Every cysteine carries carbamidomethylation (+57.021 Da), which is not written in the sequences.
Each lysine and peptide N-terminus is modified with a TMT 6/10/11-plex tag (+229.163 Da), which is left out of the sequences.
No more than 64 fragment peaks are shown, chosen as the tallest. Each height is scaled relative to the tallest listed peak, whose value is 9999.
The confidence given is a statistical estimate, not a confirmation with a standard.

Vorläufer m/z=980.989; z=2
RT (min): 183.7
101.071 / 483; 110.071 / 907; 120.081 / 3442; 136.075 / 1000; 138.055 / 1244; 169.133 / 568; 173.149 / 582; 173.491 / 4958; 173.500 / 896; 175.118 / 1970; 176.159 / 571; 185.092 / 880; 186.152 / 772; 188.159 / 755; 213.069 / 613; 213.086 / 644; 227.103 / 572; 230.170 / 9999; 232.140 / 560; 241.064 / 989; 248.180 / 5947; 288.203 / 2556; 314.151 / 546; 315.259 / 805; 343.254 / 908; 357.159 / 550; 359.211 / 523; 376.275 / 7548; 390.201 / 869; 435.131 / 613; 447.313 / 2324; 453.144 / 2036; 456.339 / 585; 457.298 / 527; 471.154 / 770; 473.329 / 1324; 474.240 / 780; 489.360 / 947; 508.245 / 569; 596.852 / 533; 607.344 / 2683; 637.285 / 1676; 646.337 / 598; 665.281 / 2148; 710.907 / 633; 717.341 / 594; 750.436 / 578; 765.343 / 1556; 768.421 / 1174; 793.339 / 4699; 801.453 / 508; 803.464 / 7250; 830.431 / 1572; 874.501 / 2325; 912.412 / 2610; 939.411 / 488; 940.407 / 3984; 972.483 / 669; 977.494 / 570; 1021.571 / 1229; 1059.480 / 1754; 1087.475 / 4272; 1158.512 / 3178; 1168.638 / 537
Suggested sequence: unidentified
Observed mass: 1959.963 Da

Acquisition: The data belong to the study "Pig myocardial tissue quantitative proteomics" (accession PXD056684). This sample is of Sus scrofa domesticus origin. Sample details: strain: Large White; material: myocardial tissue. Proteins were subjected to digestion with trypsin. Acquisition details: instrument Orbitrap Fusion, fragmentation HCD.